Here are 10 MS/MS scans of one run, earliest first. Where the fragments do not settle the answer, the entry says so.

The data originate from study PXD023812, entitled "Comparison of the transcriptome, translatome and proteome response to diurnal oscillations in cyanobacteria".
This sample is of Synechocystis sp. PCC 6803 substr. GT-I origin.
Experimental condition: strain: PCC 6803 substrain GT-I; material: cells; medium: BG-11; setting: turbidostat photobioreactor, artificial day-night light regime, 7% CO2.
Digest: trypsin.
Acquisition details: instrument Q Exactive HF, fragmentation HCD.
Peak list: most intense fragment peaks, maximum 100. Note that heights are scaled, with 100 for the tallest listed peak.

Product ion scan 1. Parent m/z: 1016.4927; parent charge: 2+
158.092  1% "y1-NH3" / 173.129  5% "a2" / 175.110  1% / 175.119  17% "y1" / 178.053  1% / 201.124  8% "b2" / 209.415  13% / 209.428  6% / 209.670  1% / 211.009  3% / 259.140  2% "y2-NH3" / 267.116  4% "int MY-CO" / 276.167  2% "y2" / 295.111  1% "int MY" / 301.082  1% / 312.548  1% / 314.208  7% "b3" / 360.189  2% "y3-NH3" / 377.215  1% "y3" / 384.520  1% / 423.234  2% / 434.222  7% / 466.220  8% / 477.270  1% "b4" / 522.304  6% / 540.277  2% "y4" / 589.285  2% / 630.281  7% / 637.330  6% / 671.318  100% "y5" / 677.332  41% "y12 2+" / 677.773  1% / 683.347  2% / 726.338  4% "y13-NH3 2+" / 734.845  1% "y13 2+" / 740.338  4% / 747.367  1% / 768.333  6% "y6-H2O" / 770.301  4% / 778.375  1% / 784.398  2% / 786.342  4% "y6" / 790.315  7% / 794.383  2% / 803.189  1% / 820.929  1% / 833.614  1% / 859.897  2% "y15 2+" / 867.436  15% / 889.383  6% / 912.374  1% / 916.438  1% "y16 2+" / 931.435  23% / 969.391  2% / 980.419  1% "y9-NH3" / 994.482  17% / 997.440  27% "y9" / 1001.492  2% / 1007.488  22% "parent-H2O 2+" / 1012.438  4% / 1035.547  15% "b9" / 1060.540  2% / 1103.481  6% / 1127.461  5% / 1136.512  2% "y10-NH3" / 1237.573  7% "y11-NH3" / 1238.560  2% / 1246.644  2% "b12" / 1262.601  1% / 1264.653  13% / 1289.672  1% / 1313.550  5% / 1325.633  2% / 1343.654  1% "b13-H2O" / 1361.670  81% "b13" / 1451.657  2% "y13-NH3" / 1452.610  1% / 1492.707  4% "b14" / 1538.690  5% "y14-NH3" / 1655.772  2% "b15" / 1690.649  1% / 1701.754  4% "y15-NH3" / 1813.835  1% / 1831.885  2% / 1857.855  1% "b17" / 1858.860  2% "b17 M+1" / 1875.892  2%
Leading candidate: SLLYSDVTRPGGN[+0.9840]MYTTR
Match confidence: 99%
Intensity explained: 65% | Backbone bonds with an ion: 12 of 17 | Organism: Synechocystis sp. | Order taken from the database: S1-L2, V7-R9, P10-G12

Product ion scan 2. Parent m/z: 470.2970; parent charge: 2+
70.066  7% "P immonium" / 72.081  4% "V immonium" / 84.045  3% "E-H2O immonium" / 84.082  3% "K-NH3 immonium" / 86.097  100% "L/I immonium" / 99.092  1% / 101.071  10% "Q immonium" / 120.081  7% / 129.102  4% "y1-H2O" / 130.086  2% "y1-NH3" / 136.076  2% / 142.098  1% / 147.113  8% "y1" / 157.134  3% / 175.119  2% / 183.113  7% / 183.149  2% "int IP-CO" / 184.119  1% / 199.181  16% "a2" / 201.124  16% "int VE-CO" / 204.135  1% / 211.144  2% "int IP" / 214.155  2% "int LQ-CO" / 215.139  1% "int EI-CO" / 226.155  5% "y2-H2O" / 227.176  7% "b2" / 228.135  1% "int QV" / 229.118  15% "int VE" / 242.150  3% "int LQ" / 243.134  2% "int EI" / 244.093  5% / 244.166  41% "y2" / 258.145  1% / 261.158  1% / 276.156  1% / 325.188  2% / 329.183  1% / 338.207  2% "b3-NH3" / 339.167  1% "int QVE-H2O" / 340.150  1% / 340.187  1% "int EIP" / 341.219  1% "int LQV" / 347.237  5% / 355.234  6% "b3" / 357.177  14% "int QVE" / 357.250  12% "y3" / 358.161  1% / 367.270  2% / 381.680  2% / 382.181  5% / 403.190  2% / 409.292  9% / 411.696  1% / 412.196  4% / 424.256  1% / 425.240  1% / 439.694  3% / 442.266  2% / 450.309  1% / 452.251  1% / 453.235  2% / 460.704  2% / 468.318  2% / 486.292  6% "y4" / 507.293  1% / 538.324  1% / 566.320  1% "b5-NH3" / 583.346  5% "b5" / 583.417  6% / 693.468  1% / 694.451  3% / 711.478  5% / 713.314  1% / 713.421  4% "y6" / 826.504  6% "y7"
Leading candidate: ILQVEIPK
Match confidence: 90%
Not ruled out: LDQLLLPK, 5%
More than one sequence is compatible with the scan.
Intensity explained: 75% | Backbone bonds with an ion: 7 of 7 | Order taken from the database: none

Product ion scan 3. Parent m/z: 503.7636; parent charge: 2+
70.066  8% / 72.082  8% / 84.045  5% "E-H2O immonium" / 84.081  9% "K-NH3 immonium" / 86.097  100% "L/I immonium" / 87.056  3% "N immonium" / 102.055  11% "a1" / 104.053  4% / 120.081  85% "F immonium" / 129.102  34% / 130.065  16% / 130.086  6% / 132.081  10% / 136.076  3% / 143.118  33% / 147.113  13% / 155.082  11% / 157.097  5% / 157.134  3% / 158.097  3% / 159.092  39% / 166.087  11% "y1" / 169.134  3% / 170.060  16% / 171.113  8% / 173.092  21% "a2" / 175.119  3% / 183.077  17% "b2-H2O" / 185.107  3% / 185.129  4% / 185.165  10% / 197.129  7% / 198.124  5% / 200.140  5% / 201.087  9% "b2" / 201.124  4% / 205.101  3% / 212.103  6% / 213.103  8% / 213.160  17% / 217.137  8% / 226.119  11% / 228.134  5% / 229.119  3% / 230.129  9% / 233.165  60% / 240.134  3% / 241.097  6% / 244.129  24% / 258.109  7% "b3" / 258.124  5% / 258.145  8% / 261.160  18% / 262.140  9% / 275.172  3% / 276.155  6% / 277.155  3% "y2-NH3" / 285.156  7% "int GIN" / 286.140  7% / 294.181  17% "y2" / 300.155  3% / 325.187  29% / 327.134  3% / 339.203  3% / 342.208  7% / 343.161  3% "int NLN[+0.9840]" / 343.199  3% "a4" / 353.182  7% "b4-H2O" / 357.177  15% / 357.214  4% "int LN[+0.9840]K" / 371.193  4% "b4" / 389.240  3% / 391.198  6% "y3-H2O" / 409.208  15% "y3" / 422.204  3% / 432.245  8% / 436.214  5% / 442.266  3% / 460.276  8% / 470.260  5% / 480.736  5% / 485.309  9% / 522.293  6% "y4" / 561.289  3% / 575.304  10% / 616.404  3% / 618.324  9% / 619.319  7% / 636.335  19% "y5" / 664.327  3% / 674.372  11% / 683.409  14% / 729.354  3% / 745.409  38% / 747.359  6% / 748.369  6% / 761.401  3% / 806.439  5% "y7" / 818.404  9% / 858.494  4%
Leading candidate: EAGINLN[+0.9840]KF
Match confidence: 75%

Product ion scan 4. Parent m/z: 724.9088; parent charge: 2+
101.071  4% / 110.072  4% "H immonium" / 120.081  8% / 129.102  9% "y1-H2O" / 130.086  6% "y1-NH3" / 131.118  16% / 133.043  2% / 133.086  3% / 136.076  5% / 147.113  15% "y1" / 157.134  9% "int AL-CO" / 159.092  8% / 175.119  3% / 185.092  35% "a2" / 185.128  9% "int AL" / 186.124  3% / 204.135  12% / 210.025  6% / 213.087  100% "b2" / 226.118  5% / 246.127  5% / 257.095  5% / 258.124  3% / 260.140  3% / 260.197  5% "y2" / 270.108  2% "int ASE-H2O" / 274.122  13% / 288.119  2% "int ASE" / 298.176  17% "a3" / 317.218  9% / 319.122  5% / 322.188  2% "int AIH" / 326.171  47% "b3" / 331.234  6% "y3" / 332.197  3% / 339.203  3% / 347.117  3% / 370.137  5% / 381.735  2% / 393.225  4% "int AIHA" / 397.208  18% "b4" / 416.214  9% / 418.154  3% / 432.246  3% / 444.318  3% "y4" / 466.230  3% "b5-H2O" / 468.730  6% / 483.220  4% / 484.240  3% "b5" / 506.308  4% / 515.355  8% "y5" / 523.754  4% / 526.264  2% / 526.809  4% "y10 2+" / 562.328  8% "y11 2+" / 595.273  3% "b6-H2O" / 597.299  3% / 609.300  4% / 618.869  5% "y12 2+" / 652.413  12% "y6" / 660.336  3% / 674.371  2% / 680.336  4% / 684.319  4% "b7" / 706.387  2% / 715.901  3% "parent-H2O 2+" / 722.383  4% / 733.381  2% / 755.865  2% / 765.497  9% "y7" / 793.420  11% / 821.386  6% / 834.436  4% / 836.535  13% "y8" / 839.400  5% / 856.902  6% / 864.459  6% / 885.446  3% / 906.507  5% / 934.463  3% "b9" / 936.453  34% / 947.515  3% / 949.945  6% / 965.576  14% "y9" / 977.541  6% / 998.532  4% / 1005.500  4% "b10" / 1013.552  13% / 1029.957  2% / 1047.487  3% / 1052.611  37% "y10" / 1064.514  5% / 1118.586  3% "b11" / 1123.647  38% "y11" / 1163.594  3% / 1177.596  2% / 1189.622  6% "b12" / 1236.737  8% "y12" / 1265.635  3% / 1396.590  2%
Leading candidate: [+26.0157]-DALASEAIHALALK
Match confidence: 85%
Intensity explained: 59% | Backbone bonds with an ion: 12 of 13 | Organism: Synechocystis sp. | Order taken from the database: D1-A2

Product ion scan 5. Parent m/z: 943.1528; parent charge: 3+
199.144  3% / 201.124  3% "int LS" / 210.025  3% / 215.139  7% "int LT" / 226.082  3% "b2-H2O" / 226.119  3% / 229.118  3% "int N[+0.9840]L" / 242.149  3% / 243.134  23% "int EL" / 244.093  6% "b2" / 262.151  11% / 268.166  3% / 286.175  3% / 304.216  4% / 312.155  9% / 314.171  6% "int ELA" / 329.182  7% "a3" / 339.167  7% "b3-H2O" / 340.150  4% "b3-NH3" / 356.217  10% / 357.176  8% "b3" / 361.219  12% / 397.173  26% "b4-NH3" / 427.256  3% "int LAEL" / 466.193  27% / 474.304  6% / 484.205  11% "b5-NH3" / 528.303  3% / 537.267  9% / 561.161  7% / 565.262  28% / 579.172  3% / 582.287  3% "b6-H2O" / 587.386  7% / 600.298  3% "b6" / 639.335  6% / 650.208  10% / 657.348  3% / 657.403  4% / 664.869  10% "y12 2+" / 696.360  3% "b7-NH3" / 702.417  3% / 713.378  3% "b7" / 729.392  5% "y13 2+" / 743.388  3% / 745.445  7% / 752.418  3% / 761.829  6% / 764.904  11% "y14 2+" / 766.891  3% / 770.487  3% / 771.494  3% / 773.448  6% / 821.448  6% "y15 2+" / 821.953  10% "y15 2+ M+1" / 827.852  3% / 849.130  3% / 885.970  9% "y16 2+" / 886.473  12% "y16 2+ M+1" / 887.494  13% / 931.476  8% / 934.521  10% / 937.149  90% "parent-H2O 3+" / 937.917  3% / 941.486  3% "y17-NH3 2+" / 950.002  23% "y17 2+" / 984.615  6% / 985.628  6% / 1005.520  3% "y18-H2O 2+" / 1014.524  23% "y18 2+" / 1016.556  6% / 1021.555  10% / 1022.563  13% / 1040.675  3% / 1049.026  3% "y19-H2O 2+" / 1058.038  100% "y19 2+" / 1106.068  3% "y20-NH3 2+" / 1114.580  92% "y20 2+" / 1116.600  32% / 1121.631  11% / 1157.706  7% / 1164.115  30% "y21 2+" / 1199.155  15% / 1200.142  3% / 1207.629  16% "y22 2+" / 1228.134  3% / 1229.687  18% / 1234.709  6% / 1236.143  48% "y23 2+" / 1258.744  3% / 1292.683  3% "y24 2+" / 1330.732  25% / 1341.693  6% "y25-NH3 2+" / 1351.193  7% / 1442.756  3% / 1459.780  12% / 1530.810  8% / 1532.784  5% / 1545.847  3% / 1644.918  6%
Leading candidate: QN[+0.9840]LGSVLSEQELAELGLTRPETSAQR
Match confidence: 98%
Intensity explained: 58% | Backbone bonds with an ion: 13 of 25 | Organism: Synechocystis sp. | Order taken from the database: Q1-N2, L15-R26

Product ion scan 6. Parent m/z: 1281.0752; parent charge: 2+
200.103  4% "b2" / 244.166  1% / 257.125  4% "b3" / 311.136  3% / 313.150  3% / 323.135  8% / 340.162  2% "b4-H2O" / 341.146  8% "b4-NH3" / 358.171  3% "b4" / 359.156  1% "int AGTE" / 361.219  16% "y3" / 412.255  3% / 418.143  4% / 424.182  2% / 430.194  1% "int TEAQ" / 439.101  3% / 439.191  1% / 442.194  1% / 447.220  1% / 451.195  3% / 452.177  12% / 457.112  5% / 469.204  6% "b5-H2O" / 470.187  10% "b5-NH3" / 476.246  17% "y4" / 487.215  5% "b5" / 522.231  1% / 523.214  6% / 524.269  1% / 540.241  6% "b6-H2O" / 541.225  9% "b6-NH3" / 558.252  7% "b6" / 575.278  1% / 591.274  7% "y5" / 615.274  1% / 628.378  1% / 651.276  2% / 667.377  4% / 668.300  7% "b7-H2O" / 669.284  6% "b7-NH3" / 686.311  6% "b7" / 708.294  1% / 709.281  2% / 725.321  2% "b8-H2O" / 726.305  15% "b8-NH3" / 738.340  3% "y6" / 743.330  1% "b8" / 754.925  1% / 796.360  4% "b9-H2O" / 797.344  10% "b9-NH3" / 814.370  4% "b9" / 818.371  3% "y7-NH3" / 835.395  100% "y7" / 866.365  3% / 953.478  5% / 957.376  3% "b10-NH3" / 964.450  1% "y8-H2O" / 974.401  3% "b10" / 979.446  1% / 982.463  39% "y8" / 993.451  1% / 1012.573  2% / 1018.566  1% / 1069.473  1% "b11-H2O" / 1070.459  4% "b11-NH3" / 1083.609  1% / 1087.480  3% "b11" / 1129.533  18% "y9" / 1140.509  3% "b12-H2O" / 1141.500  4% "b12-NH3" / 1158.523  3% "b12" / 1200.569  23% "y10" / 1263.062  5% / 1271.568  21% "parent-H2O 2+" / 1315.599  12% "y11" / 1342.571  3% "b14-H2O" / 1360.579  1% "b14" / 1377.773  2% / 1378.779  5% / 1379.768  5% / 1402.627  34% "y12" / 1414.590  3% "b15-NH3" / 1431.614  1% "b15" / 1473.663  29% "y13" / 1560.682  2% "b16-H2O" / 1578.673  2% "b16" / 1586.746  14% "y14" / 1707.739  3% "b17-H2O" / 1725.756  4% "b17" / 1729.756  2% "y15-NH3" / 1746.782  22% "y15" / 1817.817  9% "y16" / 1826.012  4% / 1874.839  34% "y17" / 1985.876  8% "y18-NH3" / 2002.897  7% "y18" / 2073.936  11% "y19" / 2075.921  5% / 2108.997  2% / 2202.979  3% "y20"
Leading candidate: QAGTEAQGAC[+57.0215]LASDAFFPFDDSVR with an M+1 precursor
Match confidence: 99%
Intensity explained: 84% | Backbone bonds with an ion: 20 of 23 | Organism: Synechocystis sp. | Order taken from the database: Q1-A2, S22-R24

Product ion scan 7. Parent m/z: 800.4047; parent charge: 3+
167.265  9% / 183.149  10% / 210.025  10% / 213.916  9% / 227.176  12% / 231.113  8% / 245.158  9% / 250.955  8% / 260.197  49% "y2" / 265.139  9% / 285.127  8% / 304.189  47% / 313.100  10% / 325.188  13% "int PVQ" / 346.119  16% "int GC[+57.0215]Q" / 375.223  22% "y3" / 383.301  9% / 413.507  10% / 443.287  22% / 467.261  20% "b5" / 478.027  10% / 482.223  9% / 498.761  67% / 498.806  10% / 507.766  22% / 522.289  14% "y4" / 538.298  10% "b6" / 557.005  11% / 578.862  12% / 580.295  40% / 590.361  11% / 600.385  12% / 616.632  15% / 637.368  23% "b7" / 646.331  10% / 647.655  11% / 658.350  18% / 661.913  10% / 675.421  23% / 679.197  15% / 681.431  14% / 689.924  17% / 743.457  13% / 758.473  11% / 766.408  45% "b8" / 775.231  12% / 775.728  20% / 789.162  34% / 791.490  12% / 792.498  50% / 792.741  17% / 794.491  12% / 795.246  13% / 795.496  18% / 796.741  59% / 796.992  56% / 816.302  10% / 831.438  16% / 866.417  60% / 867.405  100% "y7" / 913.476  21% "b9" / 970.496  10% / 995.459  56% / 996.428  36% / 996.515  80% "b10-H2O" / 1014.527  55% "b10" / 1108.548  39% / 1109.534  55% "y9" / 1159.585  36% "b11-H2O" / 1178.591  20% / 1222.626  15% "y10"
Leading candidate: APVQAAVEFTYLLEGC[+57.0215]QFN[+0.9840]LK
Match confidence: 95%
Intensity explained: 34% | Backbone bonds with an ion: 12 of 20 | Organism: Synechocystis sp. | Order taken from the database: A1-A5, L13-E14, G15-Q17, L20-K21

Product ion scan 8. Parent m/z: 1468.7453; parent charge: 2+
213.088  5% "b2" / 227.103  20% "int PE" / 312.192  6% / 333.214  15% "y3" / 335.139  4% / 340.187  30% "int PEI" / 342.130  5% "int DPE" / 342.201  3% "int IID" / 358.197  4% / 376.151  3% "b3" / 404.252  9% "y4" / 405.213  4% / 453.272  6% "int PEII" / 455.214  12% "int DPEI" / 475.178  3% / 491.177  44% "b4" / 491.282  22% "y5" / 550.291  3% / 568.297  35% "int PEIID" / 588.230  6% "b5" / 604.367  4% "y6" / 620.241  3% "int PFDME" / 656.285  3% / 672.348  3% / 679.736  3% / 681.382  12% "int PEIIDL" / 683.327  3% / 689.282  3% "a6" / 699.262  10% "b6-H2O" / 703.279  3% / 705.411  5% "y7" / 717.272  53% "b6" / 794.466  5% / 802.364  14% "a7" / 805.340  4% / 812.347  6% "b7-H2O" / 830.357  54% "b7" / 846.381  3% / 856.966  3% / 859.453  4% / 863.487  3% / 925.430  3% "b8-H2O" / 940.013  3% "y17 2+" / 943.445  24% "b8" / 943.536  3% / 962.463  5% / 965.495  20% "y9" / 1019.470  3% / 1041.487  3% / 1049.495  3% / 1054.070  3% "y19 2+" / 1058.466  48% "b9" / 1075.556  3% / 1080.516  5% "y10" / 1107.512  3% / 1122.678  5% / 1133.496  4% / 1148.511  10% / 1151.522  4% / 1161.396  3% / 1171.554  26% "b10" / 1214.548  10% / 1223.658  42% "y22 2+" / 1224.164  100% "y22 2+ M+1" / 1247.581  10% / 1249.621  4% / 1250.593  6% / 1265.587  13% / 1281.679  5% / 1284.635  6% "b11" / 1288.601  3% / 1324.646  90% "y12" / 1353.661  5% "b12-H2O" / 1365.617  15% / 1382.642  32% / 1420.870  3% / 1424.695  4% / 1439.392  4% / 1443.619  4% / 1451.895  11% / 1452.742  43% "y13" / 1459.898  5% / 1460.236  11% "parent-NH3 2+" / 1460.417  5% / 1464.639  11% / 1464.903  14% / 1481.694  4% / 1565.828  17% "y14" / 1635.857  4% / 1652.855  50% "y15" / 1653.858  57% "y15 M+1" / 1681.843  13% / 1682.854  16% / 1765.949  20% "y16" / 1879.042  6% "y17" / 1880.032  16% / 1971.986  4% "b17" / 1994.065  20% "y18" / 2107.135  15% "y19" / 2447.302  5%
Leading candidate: [+26.0157]-EGYDPEIIDLISLKPFDMETISASVK
Match confidence: 90%
Intensity explained: 75% | Backbone bonds with an ion: 20 of 25 | Organism: Synechocystis sp. | Order taken from the database: E1-G2, P15-F16, M18-E19, S24-K26

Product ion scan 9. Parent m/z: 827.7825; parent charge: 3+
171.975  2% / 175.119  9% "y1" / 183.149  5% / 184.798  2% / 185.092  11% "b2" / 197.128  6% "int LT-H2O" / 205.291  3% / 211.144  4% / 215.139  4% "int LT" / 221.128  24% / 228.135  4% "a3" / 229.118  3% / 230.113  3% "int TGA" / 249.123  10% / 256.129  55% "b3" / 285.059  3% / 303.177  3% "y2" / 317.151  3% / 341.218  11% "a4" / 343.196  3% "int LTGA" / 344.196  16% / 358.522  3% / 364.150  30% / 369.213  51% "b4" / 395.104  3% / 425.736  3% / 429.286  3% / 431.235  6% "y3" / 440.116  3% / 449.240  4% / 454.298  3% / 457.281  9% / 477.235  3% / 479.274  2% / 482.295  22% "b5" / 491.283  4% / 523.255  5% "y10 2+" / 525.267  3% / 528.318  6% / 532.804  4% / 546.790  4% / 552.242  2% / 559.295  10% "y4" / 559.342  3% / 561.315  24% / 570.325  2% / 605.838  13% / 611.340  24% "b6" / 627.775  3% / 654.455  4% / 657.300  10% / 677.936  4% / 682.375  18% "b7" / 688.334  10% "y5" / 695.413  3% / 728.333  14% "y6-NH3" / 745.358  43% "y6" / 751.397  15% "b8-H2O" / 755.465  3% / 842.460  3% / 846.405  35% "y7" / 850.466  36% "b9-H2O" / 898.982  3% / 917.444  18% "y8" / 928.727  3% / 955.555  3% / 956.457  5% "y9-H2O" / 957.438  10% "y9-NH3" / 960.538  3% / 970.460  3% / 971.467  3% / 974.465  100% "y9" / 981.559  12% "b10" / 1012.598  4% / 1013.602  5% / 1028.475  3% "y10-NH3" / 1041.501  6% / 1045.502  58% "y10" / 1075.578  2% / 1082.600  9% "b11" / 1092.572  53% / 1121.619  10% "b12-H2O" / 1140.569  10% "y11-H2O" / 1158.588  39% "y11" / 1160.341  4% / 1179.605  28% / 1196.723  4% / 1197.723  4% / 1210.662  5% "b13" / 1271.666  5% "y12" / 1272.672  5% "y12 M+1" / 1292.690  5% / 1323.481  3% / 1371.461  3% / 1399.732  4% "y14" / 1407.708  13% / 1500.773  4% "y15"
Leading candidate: [+26.0157]-TGALLEASVLTGAILAGATGEQQQR
Match confidence: 90%
Intensity explained: 64% | Backbone bonds with an ion: 20 of 24 | Organism: Synechocystis sp. | Order taken from the database: T1-G2, S8-L10, G12-A13

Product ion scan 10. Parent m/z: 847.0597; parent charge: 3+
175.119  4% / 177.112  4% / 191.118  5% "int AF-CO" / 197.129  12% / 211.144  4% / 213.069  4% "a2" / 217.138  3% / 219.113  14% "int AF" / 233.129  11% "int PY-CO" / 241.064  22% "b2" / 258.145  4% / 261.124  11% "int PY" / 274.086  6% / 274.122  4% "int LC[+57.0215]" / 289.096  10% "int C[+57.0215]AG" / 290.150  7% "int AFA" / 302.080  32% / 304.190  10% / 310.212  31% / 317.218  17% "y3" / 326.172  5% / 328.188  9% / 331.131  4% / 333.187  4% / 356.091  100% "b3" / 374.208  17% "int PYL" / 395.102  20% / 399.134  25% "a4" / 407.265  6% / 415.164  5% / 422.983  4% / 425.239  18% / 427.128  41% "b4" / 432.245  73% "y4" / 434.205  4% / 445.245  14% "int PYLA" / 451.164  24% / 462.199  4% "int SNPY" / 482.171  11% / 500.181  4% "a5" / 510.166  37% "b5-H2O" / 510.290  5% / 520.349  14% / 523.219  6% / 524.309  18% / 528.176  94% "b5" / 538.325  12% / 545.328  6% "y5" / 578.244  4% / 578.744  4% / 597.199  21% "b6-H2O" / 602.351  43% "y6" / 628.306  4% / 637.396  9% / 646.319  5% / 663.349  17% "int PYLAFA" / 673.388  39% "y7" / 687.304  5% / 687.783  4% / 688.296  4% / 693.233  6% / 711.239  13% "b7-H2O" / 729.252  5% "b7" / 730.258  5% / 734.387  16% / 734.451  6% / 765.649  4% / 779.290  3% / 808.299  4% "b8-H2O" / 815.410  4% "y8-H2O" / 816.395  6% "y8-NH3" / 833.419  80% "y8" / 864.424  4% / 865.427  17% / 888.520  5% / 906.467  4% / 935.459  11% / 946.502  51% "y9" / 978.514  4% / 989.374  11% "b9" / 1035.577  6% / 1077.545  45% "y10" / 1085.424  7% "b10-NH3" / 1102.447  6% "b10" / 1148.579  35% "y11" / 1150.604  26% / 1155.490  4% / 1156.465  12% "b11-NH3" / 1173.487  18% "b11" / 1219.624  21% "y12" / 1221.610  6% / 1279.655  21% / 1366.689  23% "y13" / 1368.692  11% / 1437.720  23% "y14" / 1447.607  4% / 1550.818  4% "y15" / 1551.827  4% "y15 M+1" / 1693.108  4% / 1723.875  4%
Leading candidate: C[+39.9949]PDATSNPYLAFAAMLC[+57.0215]AGIDGIK
Match confidence: 75%